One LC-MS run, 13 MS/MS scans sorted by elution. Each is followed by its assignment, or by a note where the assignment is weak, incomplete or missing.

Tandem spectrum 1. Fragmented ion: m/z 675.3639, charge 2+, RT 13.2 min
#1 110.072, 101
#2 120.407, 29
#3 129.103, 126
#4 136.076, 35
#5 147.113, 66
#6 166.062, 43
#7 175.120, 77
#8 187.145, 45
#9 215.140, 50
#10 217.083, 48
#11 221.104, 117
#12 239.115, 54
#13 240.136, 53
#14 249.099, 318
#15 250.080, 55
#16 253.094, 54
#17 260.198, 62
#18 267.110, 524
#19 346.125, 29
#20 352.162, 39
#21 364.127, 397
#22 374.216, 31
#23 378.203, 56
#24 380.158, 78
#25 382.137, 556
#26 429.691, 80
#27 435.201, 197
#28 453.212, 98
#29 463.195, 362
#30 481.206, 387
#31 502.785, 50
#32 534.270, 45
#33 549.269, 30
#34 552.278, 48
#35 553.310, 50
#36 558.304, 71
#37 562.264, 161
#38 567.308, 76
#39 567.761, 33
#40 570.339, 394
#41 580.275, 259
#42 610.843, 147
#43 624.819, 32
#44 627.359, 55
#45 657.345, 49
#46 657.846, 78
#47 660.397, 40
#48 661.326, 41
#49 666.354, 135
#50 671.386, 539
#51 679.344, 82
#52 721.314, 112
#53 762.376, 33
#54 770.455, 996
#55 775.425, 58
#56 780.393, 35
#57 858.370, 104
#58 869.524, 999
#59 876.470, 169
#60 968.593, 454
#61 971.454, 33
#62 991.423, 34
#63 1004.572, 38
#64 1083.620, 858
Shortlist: {"EHDVVVTPVAQR": "99%"}
Elemental formula: C58H96N18O19
From protein: Iron-sulfur cluster-binding protein (DVU_1931, Q72AR1)
Peak identities: 869.524 y_8 | 770.455 y_7 | 1083.620 y_10 | 382.137 b_3 | 671.386 y_6 | 267.110 b_2 | 968.593 y_9 | 364.127 b_3-18 | 570.339 y_5 | 481.206 b_4 | 463.195 b_4-18 | 249.099 b_2-18 | 580.275 b_5 | 562.264 b_5-18 | 610.843 y_11^2 | 666.354 prec-18^2 | 110.072 imm H | 453.212 a_4 | 679.344 b_6 | 175.120 y_1 | 253.094 HD internal | 239.115 a_2 | 553.310 y_5-17 | 552.278 a_5 | 352.162 HDV internal | 780.393 b_7 | 762.376 b_7-18 | 374.216 y_3

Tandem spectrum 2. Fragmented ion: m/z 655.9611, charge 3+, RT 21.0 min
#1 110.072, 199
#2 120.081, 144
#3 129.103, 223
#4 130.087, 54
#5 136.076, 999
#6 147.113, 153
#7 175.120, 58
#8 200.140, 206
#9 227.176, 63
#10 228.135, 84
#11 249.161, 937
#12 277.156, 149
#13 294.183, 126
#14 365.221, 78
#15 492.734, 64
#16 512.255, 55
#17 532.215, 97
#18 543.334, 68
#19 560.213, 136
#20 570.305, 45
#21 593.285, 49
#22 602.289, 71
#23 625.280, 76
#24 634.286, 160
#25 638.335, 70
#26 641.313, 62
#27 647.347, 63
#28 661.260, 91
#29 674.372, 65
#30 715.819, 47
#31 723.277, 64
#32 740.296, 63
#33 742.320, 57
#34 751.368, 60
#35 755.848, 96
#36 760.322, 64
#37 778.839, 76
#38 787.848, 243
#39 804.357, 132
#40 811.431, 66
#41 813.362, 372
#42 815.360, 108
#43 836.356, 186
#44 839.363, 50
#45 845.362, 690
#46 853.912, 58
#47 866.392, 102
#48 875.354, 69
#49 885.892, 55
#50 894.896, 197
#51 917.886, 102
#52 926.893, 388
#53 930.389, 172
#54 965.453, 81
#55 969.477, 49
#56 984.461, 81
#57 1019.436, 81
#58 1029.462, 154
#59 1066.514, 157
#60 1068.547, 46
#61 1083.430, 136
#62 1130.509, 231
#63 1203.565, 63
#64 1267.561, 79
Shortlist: {"LYDGSYHTVDSSEM[+15.9949]AFK": "99%"}
Elemental formula: C86H124N20O31S
From protein: Elongation factor G (DVU_0881, Q72DP8)
Peak identities: 136.076 imm Y | 249.161 a_2 | 845.362 y_15^2 | 926.893 y_16^2 | 813.362 y_15-64^2 | 787.848 y_14^2 | 1130.509 y_10 | 129.103 y_1-18 | 110.072 imm H | 894.896 y_16-64^2 | 836.356 b_7 | 930.389 y_8 | 634.286 y_11^2 | 1066.514 y_10-64 | 1029.462 y_9 | 147.113 y_1 | 277.156 b_2 | 120.081 imm F | 294.183 y_2 | 815.360 y_7 | 866.392 y_8-64 | 917.886 y_16-18^2 | 755.848 y_14-64^2 | 1267.561 y_11 | 365.221 y_3 | 625.280 y_11-18^2 | 778.839 y_14-18^2 | 602.289 y_11-64^2 | 1203.565 y_11-64 | 751.368 y_7-64 | 512.255 y_4 | 130.087 y_1-17 | 715.819 y_12^2

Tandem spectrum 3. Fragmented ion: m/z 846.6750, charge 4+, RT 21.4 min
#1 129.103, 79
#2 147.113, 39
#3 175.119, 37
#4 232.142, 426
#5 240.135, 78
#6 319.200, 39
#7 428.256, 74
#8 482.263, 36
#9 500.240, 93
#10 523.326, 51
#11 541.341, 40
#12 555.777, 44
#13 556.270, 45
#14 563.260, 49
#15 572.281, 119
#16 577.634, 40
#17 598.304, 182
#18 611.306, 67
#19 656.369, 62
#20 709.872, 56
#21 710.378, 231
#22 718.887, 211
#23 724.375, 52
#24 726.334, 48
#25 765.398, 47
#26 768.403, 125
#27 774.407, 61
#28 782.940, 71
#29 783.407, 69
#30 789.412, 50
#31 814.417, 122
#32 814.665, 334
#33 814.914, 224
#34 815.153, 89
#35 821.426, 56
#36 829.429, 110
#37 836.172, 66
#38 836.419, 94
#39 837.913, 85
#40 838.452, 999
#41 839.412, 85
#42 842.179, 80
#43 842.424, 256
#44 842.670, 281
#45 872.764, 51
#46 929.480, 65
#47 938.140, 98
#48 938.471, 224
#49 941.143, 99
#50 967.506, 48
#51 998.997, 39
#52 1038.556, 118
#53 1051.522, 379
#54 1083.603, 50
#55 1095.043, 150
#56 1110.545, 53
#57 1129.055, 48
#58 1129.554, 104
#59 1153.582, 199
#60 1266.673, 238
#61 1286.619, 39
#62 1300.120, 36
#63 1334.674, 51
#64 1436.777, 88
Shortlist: {"EGGYRPAGGPPRPGGAPRPGGFGGAPGGMPVPGADGR": "60%"}
Peak identities: 232.142 y_2 | 1051.522 b_35^3 | 814.665 y_36^4 13C | 842.670 prec-17^4 13C | 842.424 prec-17^4 | 814.914 y_36^4 13C2 | 938.471 b_31^3 13C | 598.304 b_12^2 | 1095.043 y_25^2 | 768.403 y_8 | 814.417 y_36^4 | 572.281 y_6 | 1129.554 b_25-17^2 13C | 941.143 y_32^3 | 938.140 b_31^3 | 842.179 prec-18^4 | 1110.545 y_12 | 872.764 b_29^3 | 563.260 b_5 | 1129.055 b_25-17^2 | 555.777 y_12^2 | 577.634 b_18^3 | 175.119 y_1 | 1300.120 b_29-17^2

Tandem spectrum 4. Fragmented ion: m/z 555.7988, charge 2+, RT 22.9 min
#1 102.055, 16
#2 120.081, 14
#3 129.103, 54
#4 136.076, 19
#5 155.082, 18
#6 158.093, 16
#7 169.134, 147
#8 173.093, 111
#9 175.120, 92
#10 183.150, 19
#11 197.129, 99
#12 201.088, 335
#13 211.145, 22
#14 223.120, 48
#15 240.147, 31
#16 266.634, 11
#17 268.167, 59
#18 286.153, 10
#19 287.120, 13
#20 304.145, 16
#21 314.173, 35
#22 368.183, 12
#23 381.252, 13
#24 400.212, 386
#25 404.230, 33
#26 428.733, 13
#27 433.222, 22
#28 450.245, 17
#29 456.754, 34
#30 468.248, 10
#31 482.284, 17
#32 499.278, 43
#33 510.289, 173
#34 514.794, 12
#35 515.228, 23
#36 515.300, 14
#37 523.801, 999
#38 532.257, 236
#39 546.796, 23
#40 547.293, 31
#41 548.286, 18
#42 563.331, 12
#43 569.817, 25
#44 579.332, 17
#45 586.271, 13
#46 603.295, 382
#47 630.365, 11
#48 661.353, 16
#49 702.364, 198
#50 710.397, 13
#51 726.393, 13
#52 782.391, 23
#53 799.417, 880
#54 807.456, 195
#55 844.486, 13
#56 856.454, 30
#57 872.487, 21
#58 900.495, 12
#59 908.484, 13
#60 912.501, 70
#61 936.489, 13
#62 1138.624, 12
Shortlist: {"M[+15.9949]RPFIFGAR": "90%"}
Elemental formula: C51H79N15O11S
From protein: Small ribosomal subunit protein uS2 (rpsB, Q72DQ5)
Peak identities: 523.801 prec-64^2 | 807.456 y_7 | 175.120 y_1 | 404.230 y_7^2 | 547.293 prec-17^2 | 240.147 b_2-64 | 546.796 prec-18^2 | 433.222 b_7^2 | 872.487 b_8-64 | 450.245 y_4 | 482.284 y_8^2 | 158.093 y_1-17 | 304.145 b_2 | 661.353 b_5 | 120.081 imm F | 287.120 b_2-17 | 908.484 a_8 | 710.397 y_6 | 936.489 b_8 | 563.331 y_5 | 286.153 y_3-17
Probably co-isolated: AELPVAPMER/2 at m/z 556.80, with 201.088 b_2 | 314.173 b_3 | 532.257 y_4 | 603.295 y_5 | 702.364 y_6 | 799.417 y_7 | 912.501 y_8

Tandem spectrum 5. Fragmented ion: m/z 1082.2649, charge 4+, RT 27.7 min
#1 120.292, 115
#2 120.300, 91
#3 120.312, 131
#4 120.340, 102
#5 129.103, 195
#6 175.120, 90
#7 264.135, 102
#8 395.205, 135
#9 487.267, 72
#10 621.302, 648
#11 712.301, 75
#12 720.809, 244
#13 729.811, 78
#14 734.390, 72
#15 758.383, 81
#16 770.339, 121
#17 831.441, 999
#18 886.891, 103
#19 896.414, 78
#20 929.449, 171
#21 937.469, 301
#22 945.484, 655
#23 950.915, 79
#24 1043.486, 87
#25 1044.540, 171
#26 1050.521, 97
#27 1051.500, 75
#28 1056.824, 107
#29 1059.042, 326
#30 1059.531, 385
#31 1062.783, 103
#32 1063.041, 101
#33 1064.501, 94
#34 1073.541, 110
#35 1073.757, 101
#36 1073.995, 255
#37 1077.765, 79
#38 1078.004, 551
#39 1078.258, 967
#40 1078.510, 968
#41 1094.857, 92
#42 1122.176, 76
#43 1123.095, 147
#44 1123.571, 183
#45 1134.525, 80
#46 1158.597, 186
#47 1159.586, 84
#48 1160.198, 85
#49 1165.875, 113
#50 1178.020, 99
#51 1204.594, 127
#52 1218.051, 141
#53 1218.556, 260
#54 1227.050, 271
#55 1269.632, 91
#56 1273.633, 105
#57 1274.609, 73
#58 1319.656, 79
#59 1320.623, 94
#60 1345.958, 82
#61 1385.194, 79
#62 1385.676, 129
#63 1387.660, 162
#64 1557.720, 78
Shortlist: {"QYASYERNDETTVMTEYKGSVPFNKNDNVNPLPEGYR": "90%"}
Elemental formula: C188H281N51O65S
From protein: Cytochrome c nitrite reductase subunit NrfA (nrfA, Q72EF3)
Peak identities: 831.441 y_7 | 1078.510 prec-17^4 13C2 | 1078.258 prec-17^4 13C | 945.484 y_8 | 621.302 y_5 | 1078.004 prec-17^4 | 1059.042 y_19^2 | 937.469 y_16^2 | 1227.050 b_21^2 | 1218.556 b_21-17^2 | 720.809 b_12-18^2 | 1158.597 y_10 | 1044.540 y_9 | 1387.660 y_12 | 1123.095 y_20^2 | 1218.051 b_21-18^2 | 395.205 y_3 | 1204.594 y_21^2 | 770.339 b_13-18^2 | 1165.875 b_30^3 | 1056.824 b_27^3 | 1273.633 y_11 | 886.891 b_15-17^2 | 264.135 a_2 | 1050.521 y_19-17^2 | 175.120 y_1 | 758.383 y_13^2 | 1319.656 y_23^2 | 1077.765 prec-18^4 | 1385.194 y_24^2 | 950.915 b_16-18^2 | 1557.720 b_13 | 729.811 b_12^2 | 734.390 y_6 | 487.267 PFNK internal

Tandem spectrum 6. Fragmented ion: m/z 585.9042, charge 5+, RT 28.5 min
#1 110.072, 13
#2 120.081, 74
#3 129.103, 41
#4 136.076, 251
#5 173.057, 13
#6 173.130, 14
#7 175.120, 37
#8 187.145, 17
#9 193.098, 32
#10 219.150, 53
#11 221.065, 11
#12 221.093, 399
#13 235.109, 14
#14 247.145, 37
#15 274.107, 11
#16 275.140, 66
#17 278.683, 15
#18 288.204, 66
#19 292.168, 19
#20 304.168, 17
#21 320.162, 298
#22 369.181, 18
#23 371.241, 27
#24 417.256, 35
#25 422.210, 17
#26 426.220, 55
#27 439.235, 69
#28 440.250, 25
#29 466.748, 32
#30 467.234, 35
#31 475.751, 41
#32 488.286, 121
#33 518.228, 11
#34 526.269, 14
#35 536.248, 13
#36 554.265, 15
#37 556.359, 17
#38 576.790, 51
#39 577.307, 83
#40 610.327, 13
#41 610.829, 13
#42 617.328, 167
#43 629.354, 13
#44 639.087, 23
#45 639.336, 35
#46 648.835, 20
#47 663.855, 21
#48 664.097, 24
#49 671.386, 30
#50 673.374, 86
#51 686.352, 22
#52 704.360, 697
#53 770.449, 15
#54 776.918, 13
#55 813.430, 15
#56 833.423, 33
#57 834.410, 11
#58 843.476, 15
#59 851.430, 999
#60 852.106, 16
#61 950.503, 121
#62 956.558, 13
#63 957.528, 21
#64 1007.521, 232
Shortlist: {"DGTVDIFRPDGKTQVSFEYVDGKPVR": "90%"}
Elemental formula: C130H201N35O42
From protein: S-adenosylmethionine synthase (metK, Q729A3)
Peak identities: 136.076 imm Y | 120.081 imm F | 175.120 y_1 | 671.386 y_6 | 371.241 y_3 | 648.835 y_11^2 | 556.359 y_5 | 813.430 y_21^3 | 770.449 y_7 | 278.683 y_5^2 | 173.057 b_2 | 274.107 b_3

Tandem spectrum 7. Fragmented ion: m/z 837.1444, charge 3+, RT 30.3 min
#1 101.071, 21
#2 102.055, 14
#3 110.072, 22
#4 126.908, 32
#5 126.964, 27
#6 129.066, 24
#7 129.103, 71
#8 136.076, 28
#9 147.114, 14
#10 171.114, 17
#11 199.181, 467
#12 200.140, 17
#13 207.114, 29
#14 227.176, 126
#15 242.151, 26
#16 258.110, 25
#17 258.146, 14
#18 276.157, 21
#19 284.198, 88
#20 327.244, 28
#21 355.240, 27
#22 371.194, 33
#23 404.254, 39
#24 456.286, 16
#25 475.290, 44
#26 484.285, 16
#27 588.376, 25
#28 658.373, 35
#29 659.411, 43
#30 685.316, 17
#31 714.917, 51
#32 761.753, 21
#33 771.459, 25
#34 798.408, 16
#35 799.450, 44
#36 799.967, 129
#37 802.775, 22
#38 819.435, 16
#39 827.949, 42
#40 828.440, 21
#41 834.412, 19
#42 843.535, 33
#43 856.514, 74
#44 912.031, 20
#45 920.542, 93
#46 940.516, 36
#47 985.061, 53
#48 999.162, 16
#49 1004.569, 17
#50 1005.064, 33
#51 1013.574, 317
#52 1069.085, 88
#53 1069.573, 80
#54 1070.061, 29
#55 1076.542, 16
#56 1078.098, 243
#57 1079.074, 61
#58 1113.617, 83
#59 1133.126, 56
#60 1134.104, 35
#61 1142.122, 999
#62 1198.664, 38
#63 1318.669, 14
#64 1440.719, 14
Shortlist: {"LIGAEGEQLGIISRNDAIALAKEK": "99%"}
Elemental formula: C109H189N31O36
From protein: Translation initiation factor IF-3 (infC, Q728R6)
Peak identities: 1142.122 y_22^2 | 199.181 a_2 | 1013.574 y_19^2 | 1078.098 y_20^2 | 799.967 y_15^2 | 227.176 b_2 | 920.542 y_17^2 | 284.198 b_3 | 1069.085 y_20-18^2 | 1113.617 y_21^2 | 1069.573 y_20-17^2 | 856.514 y_16^2 | 129.103 y_1-18 | 1133.126 y_22-18^2 | 985.061 y_18^2 | 714.917 y_13^2 | 475.290 y_4 | 799.450 y_23^3 | 659.411 y_6 | 404.254 y_3 | 1198.664 y_23^2 | 658.373 y_12^2 | 1005.064 y_19-17^2 | 371.194 EQL internal | 843.535 y_8 | 327.244 a_4 | 355.240 b_4 | 242.151 QL internal | 258.110 EQ internal | 771.459 y_14^2 | 588.376 y_5 | 129.066 GA internal | 276.157 y_2 | 101.071 imm Q | 761.753 y_22^3 | 912.031 y_17-17^2 | 1004.569 y_19-18^2 | 171.114 IG internal | 200.140 AK internal | 456.286 a_5 | 484.285 b_5 | 798.408 b_8 | 102.055 imm E | 258.146 y_2-18 | 147.114 y_1

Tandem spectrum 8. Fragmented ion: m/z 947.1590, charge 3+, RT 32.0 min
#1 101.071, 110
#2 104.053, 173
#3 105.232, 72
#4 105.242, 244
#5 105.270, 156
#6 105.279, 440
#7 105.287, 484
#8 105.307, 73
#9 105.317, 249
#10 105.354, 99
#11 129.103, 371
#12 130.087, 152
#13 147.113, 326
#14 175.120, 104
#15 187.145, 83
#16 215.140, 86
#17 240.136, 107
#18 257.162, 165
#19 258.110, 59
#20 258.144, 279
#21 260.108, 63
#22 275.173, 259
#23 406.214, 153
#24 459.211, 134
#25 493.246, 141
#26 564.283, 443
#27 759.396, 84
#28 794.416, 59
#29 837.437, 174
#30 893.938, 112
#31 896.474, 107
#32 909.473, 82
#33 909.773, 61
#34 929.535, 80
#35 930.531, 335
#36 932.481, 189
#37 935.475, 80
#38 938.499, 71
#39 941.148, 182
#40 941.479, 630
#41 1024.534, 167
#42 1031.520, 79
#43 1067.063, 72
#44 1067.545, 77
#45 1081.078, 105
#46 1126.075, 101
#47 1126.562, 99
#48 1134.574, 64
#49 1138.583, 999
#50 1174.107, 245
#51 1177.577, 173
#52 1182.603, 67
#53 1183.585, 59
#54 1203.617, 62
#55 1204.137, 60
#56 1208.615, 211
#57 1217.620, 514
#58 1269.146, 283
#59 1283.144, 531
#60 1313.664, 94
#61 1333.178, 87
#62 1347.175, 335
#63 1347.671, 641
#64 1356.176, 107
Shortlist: {"LTDEITALRTQYRTEAANLDASMQK": "90%"}
Elemental formula: C119H199N35O43S
From protein: Zinc resistance-associated protein homolog (DVU_3384, Q725P0)
Peak identities: 1138.583 b_20^2 | 1347.671 b_24^2 13C | 941.479 prec-17^3 | 1283.144 b_23^2 | 1217.620 b_22^2 | 564.283 y_5 | 129.103 y_1-18 | 1347.175 b_24^2 | 147.113 y_1 | 258.144 y_2-17 | 275.173 y_2 | 1174.107 b_21^2 | 1208.615 b_22-18^2 | 941.148 prec-18^3 | 837.437 y_22^3 | 104.053 imm M | 1024.534 b_18^2 | 257.162 y_2-18 | 406.214 y_3 | 130.087 y_1-17 | 493.246 y_4 | 459.211 b_4 | 101.071 imm Q | 896.474 b_15^2 | 1081.078 b_19^2 | 1126.075 y_20-17^2 | 215.140 b_2 | 187.145 a_2 | 1182.603 y_21-17^2 | 1134.574 y_20^2 | 260.108 MQ internal

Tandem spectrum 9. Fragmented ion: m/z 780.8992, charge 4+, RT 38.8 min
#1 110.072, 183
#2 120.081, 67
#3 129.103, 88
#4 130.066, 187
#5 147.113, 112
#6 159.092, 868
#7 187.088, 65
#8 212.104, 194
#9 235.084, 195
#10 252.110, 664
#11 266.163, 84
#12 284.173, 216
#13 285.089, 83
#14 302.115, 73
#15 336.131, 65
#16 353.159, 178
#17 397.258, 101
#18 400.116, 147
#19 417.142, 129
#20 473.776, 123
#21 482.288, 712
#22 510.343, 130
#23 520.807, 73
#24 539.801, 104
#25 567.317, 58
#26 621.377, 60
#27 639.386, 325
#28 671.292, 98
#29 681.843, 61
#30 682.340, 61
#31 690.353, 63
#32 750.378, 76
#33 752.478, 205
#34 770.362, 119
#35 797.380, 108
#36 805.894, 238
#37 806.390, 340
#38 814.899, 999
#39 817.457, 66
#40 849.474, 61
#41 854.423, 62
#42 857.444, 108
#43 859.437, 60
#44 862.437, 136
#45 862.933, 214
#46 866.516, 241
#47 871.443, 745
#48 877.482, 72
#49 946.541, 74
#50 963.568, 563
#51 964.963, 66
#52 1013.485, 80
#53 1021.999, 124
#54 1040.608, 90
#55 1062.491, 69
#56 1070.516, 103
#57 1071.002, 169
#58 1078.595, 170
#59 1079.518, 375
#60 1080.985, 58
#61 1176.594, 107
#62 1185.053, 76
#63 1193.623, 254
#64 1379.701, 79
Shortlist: {"NHTFGNVLERPFSEIWDDPNIELLHK": "99%"}
Elemental formula: C142H210N38O42
From protein: Pre-heme d1 synthase (DVU_0857, Q72DS2)
Peak identities: 814.899 b_14^2 | 159.092 imm W | 871.443 b_15^2 | 482.288 y_8^2 | 252.110 b_2 | 963.568 y_8 | 1079.518 b_18^2 | 806.390 b_14-17^2 | 639.386 y_5 | 1193.623 y_10 | 866.516 y_7 | 805.894 b_14-18^2 | 284.173 y_2 | 862.933 b_15-17^2 | 752.478 y_6 | 235.084 b_2-17 | 212.104 PN internal | 110.072 imm H | 353.159 b_3 | 1078.595 y_9 | 1071.002 b_18-17^2 | 862.437 b_15-18^2 | 510.343 y_4 | 417.142 WDD internal | 1021.999 b_17^2 | 473.776 y_8-17^2 | 770.362 b_7 | 147.113 y_1 | 1176.594 y_10-17 | 539.801 y_9^2 | 397.258 y_3 | 671.292 b_6 | 129.103 y_1-18 | 266.163 y_2-18 | 1013.485 b_17-17^2 | 1379.701 y_11 | 750.378 b_13^2 | 1185.053 b_20^2 | 946.541 y_8-17 | 302.115 WD internal | 120.081 imm F | 336.131 b_3-17 | 690.353 y_11^2 | 682.340 y_11-17^2 13C | 681.843 y_11-17^2 | 621.377 y_5-18 | 567.317 PNIEL internal

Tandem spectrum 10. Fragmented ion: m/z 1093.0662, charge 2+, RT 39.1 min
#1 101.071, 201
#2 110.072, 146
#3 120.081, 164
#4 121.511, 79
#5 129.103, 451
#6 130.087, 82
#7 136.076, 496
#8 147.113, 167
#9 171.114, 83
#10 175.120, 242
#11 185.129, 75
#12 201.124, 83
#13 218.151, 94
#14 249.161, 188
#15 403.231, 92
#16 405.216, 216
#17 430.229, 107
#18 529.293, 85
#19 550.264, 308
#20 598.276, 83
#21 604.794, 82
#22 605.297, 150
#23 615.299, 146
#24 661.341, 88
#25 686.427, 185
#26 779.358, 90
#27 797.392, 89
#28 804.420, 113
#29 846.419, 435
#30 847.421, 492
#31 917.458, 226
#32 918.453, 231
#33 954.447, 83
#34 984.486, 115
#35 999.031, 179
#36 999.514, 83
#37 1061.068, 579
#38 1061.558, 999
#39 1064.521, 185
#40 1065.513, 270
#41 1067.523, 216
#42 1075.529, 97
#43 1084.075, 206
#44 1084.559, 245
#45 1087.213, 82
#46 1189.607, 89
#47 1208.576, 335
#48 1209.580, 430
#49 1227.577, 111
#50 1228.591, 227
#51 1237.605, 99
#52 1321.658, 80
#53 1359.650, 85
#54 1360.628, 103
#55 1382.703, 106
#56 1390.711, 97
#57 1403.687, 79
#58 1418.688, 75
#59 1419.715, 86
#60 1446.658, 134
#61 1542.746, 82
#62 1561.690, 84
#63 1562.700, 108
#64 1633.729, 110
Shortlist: {"YYRDEQVIGM[+15.9949]IDGILNAAK": "90%"}
Elemental formula: C96H153N25O31S
From protein: H(2)/formate:CoB-CoM heterodisulfide,ferredoxin reductase subunit A (hdrA, Q6LWL2)
Peak identities: 136.076 imm Y | 129.103 y_1-18 | 1067.523 b_8 | 101.071 imm Q | 686.427 y_7 | 147.113 y_1 | 984.486 b_17^2 | 218.151 y_2 | 403.231 y_4 | 201.124 y_2-17 | 954.447 b_7 | 130.087 y_1-17
Probably co-isolated: YIQFADSMYFAPAQPYDR/2 at m/z 1092.00, with 175.120 y_1 | 405.216 b_3 | 550.264 y_4 | 846.419 y_7 | 917.458 y_8 | 1064.521 y_9

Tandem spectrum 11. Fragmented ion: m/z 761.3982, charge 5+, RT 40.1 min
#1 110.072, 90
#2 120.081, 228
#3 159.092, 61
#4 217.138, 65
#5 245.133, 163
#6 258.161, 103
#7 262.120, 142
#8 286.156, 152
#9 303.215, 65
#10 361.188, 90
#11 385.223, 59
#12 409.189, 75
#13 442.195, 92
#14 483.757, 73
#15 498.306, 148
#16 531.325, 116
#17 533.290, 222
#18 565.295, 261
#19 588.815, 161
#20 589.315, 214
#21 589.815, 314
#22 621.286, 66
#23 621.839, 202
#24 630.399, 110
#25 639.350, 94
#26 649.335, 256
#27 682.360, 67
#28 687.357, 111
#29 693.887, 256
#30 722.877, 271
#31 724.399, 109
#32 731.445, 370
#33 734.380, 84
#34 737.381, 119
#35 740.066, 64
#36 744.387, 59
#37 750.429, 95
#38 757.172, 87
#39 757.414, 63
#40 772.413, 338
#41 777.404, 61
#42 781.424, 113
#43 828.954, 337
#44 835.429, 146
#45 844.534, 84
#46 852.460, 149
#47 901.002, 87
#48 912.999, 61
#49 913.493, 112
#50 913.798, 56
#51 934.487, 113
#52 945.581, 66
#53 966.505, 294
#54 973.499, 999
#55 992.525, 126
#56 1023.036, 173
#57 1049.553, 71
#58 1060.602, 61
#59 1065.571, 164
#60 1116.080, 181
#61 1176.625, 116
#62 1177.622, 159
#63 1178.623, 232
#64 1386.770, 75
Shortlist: {"RLDLPEGANVFNFVWVPGGSKGDGDKIVTLTDTER": "90%"}
Elemental formula: C169H264N46O54
From protein: FG-GAP repeat protein (DVU_3190, Q725K4)
Peak identities: 973.499 y_19^2 | 966.505 b_9 | 722.877 y_13-18^2 | 649.335 y_19^3 | 120.081 imm F | 533.290 b_10^2 | 1116.080 y_21^2 | 1023.036 y_20^2 | 1065.571 b_10 | 286.156 y_2-18 | 852.460 b_8 | 498.306 b_4 | 835.429 y_7 | 262.120 FN internal | 737.381 b_13^2 | 934.487 y_8 | 781.424 b_7 | 724.399 b_6 | 361.188 NVF internal | 734.380 y_6 | 409.189 FNF internal | 483.757 b_9^2 | 682.360 y_20^3 | 621.286 y_5 | 777.404 y_22^3 | 159.092 imm W | 744.387 y_21^3 | 385.223 b_3

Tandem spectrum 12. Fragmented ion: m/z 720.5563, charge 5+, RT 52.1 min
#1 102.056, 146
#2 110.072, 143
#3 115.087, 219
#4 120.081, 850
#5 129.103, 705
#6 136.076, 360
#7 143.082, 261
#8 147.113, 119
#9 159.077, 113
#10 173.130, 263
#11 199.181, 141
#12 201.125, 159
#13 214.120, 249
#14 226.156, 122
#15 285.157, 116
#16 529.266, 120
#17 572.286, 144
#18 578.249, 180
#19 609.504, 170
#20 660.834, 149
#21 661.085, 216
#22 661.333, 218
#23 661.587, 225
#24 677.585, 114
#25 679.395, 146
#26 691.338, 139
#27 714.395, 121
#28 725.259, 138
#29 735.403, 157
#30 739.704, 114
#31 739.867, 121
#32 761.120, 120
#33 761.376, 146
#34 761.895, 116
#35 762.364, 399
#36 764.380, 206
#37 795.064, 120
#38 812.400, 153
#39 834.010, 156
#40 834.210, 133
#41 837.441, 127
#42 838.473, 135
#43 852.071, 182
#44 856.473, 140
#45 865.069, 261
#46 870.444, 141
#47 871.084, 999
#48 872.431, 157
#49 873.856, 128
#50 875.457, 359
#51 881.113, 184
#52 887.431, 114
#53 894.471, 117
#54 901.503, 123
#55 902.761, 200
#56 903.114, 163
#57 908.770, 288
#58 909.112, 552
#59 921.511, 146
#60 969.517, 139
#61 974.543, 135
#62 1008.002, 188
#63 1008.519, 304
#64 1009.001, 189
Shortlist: {"YGDEILALLGTADDHPVLHEM[+15.9949]WHMSDLFTKK": "80%", "YGDEILALLGTADDHPVLHEMWHM[+15.9949]SDLFTKK": "5%"}
From protein: Pyruvate:ferredoxin oxidoreductase (poR, Q726T1)
Peak identities under the best match: 871.084 y_22^3 | 120.081 imm F | 129.103 y_1-18 | 909.112 y_23^3 13C | 762.364 b_7 | 136.076 imm Y | 875.457 b_8 | 908.770 y_23^3 | 1008.002 y_16^2 | 852.071 y_21^3 | 578.249 b_5 | 102.056 imm E | 110.072 imm H | 691.338 b_6 | 969.517 y_8 | 838.473 y_7 | 147.113 y_1

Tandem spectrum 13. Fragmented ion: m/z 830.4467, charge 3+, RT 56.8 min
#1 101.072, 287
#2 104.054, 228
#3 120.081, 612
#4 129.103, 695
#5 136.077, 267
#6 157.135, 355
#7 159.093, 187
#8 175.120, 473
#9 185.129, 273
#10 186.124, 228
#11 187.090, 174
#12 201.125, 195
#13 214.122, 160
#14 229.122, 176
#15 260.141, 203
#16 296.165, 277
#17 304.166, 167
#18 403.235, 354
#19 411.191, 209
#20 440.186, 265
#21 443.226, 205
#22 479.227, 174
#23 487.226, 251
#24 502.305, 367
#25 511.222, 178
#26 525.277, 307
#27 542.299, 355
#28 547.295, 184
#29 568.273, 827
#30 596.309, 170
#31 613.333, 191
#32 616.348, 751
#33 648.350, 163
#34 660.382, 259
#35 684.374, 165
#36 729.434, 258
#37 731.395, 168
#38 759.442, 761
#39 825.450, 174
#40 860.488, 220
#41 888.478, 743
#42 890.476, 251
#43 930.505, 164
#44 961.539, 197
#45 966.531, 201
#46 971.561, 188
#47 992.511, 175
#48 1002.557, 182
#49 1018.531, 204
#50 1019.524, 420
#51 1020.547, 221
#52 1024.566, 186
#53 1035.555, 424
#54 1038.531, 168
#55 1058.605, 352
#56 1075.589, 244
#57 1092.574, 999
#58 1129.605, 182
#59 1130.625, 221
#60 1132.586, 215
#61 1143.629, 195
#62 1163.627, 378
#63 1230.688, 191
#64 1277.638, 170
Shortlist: {"TWQGGDILFLQTASEILGAALER": "90%"}
Elemental formula: C112H177N29O35
From protein: histidine kinase (DVU_2412, Q729D9)
Peak identities: 616.348 y_6 | 120.081 imm F | 175.120 y_1 | 542.299 y_5-17 | 1058.605 y_10 | 101.072 imm Q | 729.434 y_7 | 260.141 a_2 | 1230.688 y_12 | 971.561 y_9 | 159.093 imm W | 304.166 y_2
Probably co-isolated: AIEEPLRQIASNAGFEGSIVVER/3 at m/z 829.12, with 185.129 b_2 | 403.235 y_3 | 502.305 y_4 | 759.442 y_7 | 1035.555 y_9 | 1092.574 y_10

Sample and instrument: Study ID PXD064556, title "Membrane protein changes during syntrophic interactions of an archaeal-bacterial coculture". The study covers Nitratidesulfovibrio vulgaris str. Hildenborough and Methanococcus maripaludis S2. Digestion protease: trypsin. Instrument and fragmentation method: Orbitrap Exploris 480, HCD.